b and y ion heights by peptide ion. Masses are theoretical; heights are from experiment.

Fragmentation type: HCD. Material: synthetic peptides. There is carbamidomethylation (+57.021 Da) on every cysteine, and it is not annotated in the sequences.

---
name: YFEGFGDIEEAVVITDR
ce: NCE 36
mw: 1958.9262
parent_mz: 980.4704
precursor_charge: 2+
peak_mz: [175.119, 290.146, 311.139, 391.194, 440.182, 497.203, 504.278, 603.346, 702.414, 773.452, 902.494, 1031.537, 1144.621, 1259.648, 1316.669, 1463.738, 1520.759, 1649.802]
intensity: [100, 10, 49, 35, 8, 9, 44, 44, 24, 46, 53, 73, 63, 24, 73, 15, 36, 15]
annotation: ["y1", "y2", "b2", "y3", "b3", "b4", "y4", "y5", "y6", "y7", "y8", "y9", "y10", "y11", "y12", "y13", "y14", "y15"]

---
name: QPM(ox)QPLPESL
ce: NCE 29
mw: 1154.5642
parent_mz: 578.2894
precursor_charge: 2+
peak_mz: [132.102, 219.134, 348.177, 373.154, 445.229, 501.213, 711.349, 937.445, 1024.477]
intensity: [61, 89, 6, 29, 100, 25, 99, 30, 13]
annotation: ["y1", "y2", "y3", "b3", "y4", "b4", "b6", "b8", "b9"]

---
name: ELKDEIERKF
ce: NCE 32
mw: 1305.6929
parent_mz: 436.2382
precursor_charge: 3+
peak_mz: [166.086, 225.645, 243.134, 294.181, 346.708, 411.229, 450.282, 468.743, 486.256, 507.267, 532.790, 571.314, 579.325, 615.298, 692.409, 728.383, 821.452, 936.479]
intensity: [31, 10, 3, 8, 14, 6, 16, 17, 6, 10, 36, 40, 100, 7, 25, 2, 13, 28]
annotation: ["y1", "y3^2+", "b2", "y2", "y5^2+", "y6^2+", "y3", "y7^2+", "b4", "b8^2+", "y8^2+", "b9^2+", "y4", "b5", "y5", "b6", "y6", "y7"]

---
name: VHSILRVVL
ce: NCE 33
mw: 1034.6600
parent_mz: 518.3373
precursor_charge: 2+
peak_mz: [132.102, 237.135, 324.167, 353.722, 403.256, 452.790, 468.803, 486.340, 599.424, 712.508, 799.540, 805.504, 936.599]
intensity: [2, 43, 4, 4, 9, 4, 39, 3, 8, 16, 100, 1, 2]
annotation: ["y1", "b2", "b3", "b6^2+", "b7^2+", "b8^2+", "y8^2+", "y4", "y5", "y6", "y7", "b7", "y8"]

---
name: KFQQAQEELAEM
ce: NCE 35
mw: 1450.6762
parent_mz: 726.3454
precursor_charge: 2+
peak_mz: [150.058, 276.171, 279.101, 350.138, 366.195, 404.229, 430.717, 463.222, 495.238, 532.288, 551.780, 603.325, 731.383, 860.426, 989.469, 1102.553, 1173.590, 1302.632]
intensity: [100, 8, 24, 10, 12, 22, 24, 2, 27, 16, 6, 27, 31, 35, 94, 27, 20, 4]
annotation: ["y1", "b2", "y2", "y3", "b6^2+", "b3", "b7^2+", "y4", "b8^2+", "b4", "b9^2+", "b5", "b6", "b7", "b8", "b9", "b10", "b11"]

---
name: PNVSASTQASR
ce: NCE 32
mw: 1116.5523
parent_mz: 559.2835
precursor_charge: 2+
peak_mz: [175.119, 212.103, 262.151, 311.171, 333.188, 398.203, 461.247, 469.241, 562.294, 649.326, 720.363, 807.396, 906.464, 1020.507]
intensity: [8, 99, 4, 36, 5, 9, 4, 3, 12, 37, 43, 100, 53, 30]
annotation: ["y1", "b2", "y2", "b3", "y3", "b4", "y4", "b5", "y5", "y6", "y7", "y8", "y9", "y10"]